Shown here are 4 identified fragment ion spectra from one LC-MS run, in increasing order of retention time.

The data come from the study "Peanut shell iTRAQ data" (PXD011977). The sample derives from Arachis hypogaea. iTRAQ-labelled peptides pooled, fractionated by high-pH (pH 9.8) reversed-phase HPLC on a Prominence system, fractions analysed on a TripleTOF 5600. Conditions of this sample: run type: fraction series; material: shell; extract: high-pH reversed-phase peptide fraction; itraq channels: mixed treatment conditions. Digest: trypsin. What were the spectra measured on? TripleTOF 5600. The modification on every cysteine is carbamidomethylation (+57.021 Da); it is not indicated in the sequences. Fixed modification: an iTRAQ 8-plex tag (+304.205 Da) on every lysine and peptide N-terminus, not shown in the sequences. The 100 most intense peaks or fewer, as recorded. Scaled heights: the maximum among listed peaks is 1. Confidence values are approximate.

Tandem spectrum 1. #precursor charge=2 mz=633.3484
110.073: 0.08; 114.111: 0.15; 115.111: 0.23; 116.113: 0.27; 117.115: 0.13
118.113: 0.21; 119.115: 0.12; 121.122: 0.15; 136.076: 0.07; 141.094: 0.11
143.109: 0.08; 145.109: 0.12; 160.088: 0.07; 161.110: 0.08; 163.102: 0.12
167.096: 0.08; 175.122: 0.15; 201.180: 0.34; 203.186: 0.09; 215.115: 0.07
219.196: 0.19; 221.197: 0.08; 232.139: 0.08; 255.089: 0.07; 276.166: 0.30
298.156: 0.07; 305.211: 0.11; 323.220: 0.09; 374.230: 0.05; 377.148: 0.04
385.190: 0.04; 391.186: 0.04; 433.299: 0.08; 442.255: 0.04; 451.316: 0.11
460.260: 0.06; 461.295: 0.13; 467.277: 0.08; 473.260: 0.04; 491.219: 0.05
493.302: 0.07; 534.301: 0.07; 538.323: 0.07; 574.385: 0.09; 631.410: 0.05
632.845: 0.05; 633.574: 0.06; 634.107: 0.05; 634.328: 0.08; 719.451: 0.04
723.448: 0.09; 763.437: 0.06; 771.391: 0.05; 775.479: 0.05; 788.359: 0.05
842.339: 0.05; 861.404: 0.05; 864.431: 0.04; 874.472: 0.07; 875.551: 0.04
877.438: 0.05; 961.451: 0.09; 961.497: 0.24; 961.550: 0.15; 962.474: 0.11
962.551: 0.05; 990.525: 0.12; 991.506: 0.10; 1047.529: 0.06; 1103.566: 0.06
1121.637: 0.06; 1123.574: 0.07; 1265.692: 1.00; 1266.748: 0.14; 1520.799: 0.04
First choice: GVLTAEDTR, strong
Theoretical neutral mass: 1264.6930 Da
Ion assignments:
- p, 1265.692
- y2, 276.166
- reporter ion, 116.113
- reporter ion, 115.111
- reporter ion, 118.113
- y1, 175.122
- reporter ion, 114.111
- reporter ion, 121.122
- b2, 461.295
- reporter ion, 117.115
- reporter ion, 119.115
- b7, 990.525
- whole tag, 305.211
- b3, 574.385
- a2, 433.299
- y7-NH3, 788.359
- y3, 391.186

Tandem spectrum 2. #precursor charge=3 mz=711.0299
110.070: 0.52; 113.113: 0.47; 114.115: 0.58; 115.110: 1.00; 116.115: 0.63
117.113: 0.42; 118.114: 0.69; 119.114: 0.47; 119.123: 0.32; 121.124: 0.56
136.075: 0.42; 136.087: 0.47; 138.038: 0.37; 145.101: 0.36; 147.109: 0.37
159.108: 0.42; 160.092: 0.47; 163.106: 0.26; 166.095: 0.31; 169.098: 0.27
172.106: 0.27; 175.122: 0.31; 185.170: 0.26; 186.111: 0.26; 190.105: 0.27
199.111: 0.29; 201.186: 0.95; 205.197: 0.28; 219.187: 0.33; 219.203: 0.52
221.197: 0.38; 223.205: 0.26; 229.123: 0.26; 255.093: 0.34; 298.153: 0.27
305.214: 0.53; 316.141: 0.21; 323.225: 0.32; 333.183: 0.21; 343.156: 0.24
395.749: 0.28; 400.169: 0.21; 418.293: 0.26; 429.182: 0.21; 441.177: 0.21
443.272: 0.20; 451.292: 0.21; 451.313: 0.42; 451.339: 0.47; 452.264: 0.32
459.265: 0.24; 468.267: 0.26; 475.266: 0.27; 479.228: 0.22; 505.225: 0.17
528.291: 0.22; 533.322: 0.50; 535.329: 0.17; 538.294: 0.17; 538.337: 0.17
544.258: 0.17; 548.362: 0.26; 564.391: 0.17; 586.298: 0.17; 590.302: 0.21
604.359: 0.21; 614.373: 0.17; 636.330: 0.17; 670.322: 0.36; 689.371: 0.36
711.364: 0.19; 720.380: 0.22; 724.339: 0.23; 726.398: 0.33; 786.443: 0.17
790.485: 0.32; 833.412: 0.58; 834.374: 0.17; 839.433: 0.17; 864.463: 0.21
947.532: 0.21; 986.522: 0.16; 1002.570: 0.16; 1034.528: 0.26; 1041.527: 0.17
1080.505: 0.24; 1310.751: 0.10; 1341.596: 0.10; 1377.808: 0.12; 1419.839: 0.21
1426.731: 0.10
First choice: LDADNYETDPELK, strong
Theoretical neutral mass: 2130.0942 Da
Ion assignments:
- reporter ion, 115.110
- reporter ion, 118.114
- reporter ion, 116.115
- b5, 833.412
- reporter ion, 114.115
- b2, 533.322
- reporter ion, 119.114
- reporter ion, 113.113
- immonium Y, 136.075
- reporter ion, 117.113
- y1, 451.313
- y4, 790.485
- y4^2, 395.749
- b1, 418.293
- b3, 604.359
- y2, 564.391
- b9, 1341.596

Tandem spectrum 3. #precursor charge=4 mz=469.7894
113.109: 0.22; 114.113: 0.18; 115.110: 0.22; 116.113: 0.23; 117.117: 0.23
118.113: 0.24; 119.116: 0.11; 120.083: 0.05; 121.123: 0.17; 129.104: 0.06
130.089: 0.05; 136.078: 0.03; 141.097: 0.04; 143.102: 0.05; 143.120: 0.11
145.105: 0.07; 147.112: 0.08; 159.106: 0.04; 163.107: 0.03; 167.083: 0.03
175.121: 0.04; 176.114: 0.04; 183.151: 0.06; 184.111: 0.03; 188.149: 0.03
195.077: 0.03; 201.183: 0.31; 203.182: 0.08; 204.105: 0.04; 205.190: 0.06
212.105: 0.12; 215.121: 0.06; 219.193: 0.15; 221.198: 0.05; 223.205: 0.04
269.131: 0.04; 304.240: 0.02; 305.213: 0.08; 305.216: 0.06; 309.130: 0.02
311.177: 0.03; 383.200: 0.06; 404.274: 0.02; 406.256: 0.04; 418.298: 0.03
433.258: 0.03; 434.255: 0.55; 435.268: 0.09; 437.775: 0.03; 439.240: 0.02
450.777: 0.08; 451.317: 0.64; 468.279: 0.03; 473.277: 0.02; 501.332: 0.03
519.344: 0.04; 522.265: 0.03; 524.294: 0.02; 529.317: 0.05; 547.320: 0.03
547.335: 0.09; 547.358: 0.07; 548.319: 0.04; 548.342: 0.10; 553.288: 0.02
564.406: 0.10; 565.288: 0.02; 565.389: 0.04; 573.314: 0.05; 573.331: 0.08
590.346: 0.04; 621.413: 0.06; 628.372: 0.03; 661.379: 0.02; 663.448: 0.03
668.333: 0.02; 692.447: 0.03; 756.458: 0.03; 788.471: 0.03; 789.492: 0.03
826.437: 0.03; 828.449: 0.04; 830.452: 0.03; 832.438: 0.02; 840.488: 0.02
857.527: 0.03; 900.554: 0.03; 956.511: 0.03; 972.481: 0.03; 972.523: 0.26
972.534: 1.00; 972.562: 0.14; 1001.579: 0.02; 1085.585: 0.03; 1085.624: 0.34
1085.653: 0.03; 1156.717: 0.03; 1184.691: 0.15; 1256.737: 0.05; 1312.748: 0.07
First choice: ERPIGDLVAGLK, very strong
Theoretical neutral mass: 1875.1403 Da
Ion assignments:
- b6, 972.534
- y1, 451.317
- b1, 434.255
- b7, 1085.624
- reporter ion, 118.113
- reporter ion, 116.113
- reporter ion, 117.117
- reporter ion, 115.110
- reporter ion, 113.109
- reporter ion, 114.113
- b8, 1184.691
- reporter ion, 119.116
- y2, 564.406
- b2-NH3, 573.331
- whole tag, 305.213
- b10, 1312.748
- y3, 621.413
- a1, 406.256
- b2, 590.346
- b9^2, 628.372
- y4, 692.447
- b5, 857.527
- b5-NH3, 840.488

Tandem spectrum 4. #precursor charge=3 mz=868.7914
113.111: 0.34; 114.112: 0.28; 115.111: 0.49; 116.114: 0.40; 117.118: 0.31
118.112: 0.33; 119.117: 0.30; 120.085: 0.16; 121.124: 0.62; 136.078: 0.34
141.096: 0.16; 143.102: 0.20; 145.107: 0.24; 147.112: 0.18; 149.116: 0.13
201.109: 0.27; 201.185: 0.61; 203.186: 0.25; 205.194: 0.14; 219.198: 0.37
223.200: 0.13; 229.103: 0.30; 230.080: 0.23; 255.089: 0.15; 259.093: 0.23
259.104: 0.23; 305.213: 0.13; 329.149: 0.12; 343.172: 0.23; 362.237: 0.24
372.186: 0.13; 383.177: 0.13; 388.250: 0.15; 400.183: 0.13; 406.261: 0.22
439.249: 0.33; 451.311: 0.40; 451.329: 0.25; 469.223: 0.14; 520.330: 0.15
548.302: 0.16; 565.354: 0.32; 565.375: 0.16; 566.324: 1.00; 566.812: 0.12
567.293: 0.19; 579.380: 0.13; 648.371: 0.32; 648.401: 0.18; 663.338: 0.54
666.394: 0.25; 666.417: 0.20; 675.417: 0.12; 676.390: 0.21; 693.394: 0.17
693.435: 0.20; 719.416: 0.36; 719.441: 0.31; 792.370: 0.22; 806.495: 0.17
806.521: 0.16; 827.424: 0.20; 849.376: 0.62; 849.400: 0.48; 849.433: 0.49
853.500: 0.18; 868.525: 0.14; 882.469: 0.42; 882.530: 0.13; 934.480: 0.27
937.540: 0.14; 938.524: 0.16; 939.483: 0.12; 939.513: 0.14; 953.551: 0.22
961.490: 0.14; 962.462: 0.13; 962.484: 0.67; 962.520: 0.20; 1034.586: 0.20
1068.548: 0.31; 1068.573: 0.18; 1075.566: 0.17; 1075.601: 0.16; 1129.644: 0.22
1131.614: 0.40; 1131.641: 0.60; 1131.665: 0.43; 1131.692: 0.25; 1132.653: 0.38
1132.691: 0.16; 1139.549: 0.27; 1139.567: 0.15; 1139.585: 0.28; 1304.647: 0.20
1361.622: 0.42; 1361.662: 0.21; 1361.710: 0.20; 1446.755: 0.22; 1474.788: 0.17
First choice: TIEAYGEAVNDLATSVSQK, strong
Theoretical neutral mass: 2603.3904 Da
Ion assignments:
- reporter ion, 115.111
- b5, 882.469
- reporter ion, 116.114
- y1, 451.311
- b4, 719.416
- immonium Y, 136.078
- reporter ion, 113.111
- reporter ion, 118.112
- b7, 1068.548
- reporter ion, 117.118
- reporter ion, 119.117
- b8, 1139.585
- reporter ion, 114.112
- y15-H2O^2, 934.480
- b1, 406.261
- y6, 953.551
- y3, 666.417
- y3-H2O, 648.401
- b6, 939.513
- whole tag, 305.213
- y2, 579.380